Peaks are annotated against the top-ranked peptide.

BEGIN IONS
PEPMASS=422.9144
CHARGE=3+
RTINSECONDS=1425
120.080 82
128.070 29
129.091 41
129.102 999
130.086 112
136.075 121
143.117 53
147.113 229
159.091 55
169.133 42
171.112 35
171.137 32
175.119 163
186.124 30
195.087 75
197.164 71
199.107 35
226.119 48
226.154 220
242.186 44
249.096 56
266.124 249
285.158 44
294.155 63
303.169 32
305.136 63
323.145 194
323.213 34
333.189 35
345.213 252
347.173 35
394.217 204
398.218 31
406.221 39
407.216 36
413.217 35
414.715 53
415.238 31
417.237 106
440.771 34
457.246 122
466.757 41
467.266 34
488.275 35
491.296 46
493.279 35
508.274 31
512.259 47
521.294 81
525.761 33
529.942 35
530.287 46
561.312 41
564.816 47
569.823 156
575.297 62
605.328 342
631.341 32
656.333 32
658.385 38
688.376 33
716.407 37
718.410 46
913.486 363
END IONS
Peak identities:
147.113,y1 +K
333.189,y2 +W
575.297,y4 +NQ
688.376,y5 +I
913.486,y7 +PQ
457.246,y7++
521.294,y8++ +K
569.823,y9++ +P
226.154,b2 +KP
129.102,y1-H2O
130.086,y1-NH3
561.312,y9-NH3++
417.237,p-NH3+++
159.091,imm. W
Call: KPKPQINQWK, almost certain, 99%
Chemical formula: C59H95N17O14; Precursor mass error: -2.4 ppm; Intensity explained: 44%; Protein: RNA-binding protein 28 (RBM28, Q9NW13); Location: 696-705; Organism: Homo sapiens; Measured neutral mass: 1265.721 Da; Order not fixed by the main ion series: P4-Q5, N7-Q8

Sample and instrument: Sample from Homo sapiens. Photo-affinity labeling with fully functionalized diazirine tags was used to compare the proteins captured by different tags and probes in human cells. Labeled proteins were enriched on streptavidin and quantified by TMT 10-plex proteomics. Digestion: trypsin. Fragment spectra were generated by HCD and measured on Orbitrap Fusion Lumos.